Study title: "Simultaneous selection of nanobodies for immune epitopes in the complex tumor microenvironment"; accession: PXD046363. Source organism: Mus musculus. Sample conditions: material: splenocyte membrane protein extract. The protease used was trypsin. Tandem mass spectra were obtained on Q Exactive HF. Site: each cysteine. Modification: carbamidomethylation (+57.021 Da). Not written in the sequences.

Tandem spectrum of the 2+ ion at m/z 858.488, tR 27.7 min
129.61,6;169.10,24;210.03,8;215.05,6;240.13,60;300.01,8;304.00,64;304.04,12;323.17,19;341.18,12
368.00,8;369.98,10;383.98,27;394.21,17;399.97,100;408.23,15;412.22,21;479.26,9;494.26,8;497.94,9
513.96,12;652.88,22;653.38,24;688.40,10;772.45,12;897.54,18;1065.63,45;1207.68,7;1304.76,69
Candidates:
1. TAPAAPAAPAPVEKTPVK [fairly confident, 90%]
Modifications: none | Formula: C78H130N20O23 | Calculated monoisotopic mass: 1714.9618 Da | Cleavages seen: 5 of 17 | Protein: Histone H1.3 (H1-3, P43277) | Taxon: Mus musculus | Neutral mass: 1714.961 Da | Peptide ends: one end was not made by the enzyme
Fragment annotation: y13 at 1304.76, internal APA at 240.13, y10 at 1065.63, y13^2+ M+1 at 653.38, y13^2+ at 652.88, b5 at 412.22, b4-H2O at 323.17, y8 at 897.54, b5-H2O at 394.21, internal PAAPA at 408.23, b4 at 341.18, y16^2+ at 772.45, y14^2+ at 688.40, internal PAAPAA at 479.26, internal PAPVE at 494.26